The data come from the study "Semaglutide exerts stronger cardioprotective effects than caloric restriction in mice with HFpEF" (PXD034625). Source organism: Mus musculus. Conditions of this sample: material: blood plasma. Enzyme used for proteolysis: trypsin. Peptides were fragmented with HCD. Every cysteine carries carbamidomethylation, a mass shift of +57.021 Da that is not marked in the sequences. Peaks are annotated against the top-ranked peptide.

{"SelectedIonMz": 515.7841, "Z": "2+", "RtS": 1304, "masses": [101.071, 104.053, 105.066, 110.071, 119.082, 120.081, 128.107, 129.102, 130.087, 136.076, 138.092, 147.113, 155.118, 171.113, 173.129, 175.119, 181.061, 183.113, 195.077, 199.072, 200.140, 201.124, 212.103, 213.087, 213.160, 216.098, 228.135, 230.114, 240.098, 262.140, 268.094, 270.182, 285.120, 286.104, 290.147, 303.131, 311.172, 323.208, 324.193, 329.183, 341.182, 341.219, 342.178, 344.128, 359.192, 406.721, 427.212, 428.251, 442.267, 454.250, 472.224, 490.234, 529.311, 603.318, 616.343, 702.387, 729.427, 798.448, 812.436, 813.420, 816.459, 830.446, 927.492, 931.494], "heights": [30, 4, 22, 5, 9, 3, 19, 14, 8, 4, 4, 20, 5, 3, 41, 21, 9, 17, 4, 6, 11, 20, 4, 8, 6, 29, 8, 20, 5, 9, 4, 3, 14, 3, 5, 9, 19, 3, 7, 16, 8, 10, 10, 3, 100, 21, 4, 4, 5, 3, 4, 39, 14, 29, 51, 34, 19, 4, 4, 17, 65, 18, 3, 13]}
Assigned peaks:
| m/z | ion |
|---|---|
| 147.113 | y1 +K |
| 262.140 | y2 +D |
| 359.192 | y3 +P |
| 490.234 | y4 +M |
| 603.318 | y5 +I |
| 702.387 | y6 +V |
| 830.446 | y7 +Q |
| 931.494 | y8 +T |
| 201.124 | b2 +VT |
| 329.183 | b3 +Q |
| 428.251 | b4 +V |
| 129.102 | y1-H2O |
| 130.087 | y1-NH3 |
| 341.182 | y3-H2O |
| 472.224 | y4-H2O |
| 812.436 | y7-H2O |
| 813.420 | y7-NH3 |
| 406.721 | y7-H2O^2+ |
| 183.113 | b2-H2O |
| 311.172 | b3-H2O |
| 173.129 | a2 |
| 200.140 | int. QV-CO |
| 212.103 | int. TQ-H2O |
| 213.087 | int. PD |
| 213.160 | int. VI |
| 228.135 | int. QV |
| 230.114 | int. TQ |
| 341.219 | int. QVI |
| 344.128 | int. MPD |
| 442.267 | int. TQVI |
| 101.071 | Q immonium |
| 104.053 | M immonium |
Putative peptide: VTQVIMPDK
Posterior probability: 0.99
Mods: none; Elemental formula: C45H79N11O14S; Error: +0.8 ppm; Measured neutral mass: 1029.554 Da